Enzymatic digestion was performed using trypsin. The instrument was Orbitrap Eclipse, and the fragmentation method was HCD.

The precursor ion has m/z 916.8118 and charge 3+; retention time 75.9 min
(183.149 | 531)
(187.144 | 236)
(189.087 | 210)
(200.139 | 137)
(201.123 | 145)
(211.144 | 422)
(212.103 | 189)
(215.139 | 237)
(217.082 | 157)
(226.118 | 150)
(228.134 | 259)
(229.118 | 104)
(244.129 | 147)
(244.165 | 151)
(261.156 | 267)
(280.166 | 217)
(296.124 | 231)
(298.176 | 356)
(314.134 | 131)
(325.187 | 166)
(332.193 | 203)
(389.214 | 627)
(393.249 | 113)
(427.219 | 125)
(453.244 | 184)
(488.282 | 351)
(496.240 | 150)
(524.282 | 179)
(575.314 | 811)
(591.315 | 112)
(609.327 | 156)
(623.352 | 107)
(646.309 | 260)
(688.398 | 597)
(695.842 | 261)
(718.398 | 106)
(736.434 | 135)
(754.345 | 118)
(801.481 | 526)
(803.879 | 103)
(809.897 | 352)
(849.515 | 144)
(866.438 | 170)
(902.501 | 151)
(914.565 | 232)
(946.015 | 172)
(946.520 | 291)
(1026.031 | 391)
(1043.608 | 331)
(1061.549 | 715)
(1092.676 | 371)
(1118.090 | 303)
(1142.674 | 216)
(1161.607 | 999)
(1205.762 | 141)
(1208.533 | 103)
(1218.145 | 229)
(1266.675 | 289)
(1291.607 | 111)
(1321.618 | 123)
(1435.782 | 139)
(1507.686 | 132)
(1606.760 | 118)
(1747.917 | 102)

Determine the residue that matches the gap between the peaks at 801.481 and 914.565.
With a residue mass of 113.084, leucine or isoleucine (L/I) matches the gap of 113.084.

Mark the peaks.
* 261.16 = y2
* 332.19 = y3
* 389.21 = y4
* 488.28 = y5
* 575.31 = y6
* 688.40 = y7
* 801.48 = y8
* 914.57 = y9
* 1043.61 = y10
* 1142.67 = y11
* 902.50 = y17^2
* 946.02 = y18^2
* 1026.03 = y19^2
* 1061.55 = y20^2
* 1118.09 = y21^2
* 1161.61 = y22^2
* 1218.15 = y23^2
* 1266.68 = y24^2
* 217.08 = b2
* 314.13 = b3
* 427.22 = b4
* 1507.69 = b14
* 754.35 = b14^2
* 1606.76 = b15
* 803.88 = b15^2
* 244.13 = y2-17
* 296.12 = b3-18
* 496.24 = b5-18
* 609.33 = b6-18
* 189.09 = a2
* 183.15 = internal PL-28
* 201.12 = internal LS
* 211.14 = internal PL
* 228.13 = internal VGA
* 229.12 = internal EV
* 280.17 = internal PLS-18
* 298.18 = internal PLS
* 946.52 = y18^2+i

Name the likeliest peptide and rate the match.
DTPLSLAC[Carbamidomethyl]SGGRYEVVELLLSVGANK, probability 0.99

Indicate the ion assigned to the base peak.
For m/z 1161.607, the assignment is y22^2: the last 22 residues (SLACSGGRYEVVELLLSVGANK), charge 2+.

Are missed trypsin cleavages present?
The chain stayed uncut after R12, which makes 1.

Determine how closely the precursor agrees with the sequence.
Taking 916.8127 as the calculated m/z, the error equals -1.0 ppm.